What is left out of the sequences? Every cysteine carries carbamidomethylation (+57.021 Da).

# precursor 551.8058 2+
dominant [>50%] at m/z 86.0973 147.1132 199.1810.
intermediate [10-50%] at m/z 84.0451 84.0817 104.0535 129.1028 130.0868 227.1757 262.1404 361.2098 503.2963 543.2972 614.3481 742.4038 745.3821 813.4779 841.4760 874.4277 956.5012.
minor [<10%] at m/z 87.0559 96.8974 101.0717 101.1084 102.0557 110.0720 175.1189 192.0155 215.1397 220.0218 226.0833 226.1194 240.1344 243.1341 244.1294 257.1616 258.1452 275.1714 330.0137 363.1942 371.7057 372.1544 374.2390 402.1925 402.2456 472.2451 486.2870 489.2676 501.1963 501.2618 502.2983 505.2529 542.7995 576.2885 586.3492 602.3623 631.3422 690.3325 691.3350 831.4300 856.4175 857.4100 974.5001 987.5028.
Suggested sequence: MNRVLQVDK
Assignment confidence: very strong
Calculated mass: 1101.5965 Da; Mass error: +0.5 ppm; Share of listed intensity explained: 64%; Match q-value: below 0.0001; From protein: L-gulonolactone oxidase (Gulo, P58710); Observed mass: 1101.597 Da
Labelled peaks: 84.0451 is imm. Q-NH3; 84.0817 is imm. K-NH3; 86.0973 is imm. L/I; 87.0559 is imm. N; 101.0717 is imm. Q; 101.1084 is imm. K; 104.0535 is imm. M; 129.1028 is y1-H2O; 130.0868 is y1-NH3; 147.1132 is y1; 244.1294 is y2-H2O; 262.1404 is y2; 361.2098 is y3; 363.1942 is b6-NH3²⁺; 371.7057 is b6²⁺; 402.1925 is b3; 472.2451 is y4-NH3; 486.2870 is y8²⁺; 489.2676 is y4; 501.2618 is b4; 542.7995 is precursor-H2O²⁺; 543.2972 is precursor-NH3²⁺; 586.3492 is a5; 614.3481 is b5; 742.4038 is b6; 813.4779 is a7; 841.4760 is b7; 956.5012 is b8
Probably mixed in: RFNSANEDNVTQVR [z=3] - 175.1189 is y1; 402.2456 is y3; 503.2963 is y4; 505.2529 is b4; 576.2885 is b5; 602.3623 is y5; 690.3325 is b6; 831.4300 is y7

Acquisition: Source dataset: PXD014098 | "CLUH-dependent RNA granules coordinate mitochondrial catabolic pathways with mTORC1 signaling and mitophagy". Source species: Mus musculus. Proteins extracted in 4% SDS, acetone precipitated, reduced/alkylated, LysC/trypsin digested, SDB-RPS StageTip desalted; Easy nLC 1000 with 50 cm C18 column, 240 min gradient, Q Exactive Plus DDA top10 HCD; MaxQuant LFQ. Recorded for this sample: material: primary hepatocytes; genotype: liver-specific Cluh knockout. Protein digestion was performed with trypsin. Fragmentation used: HCD.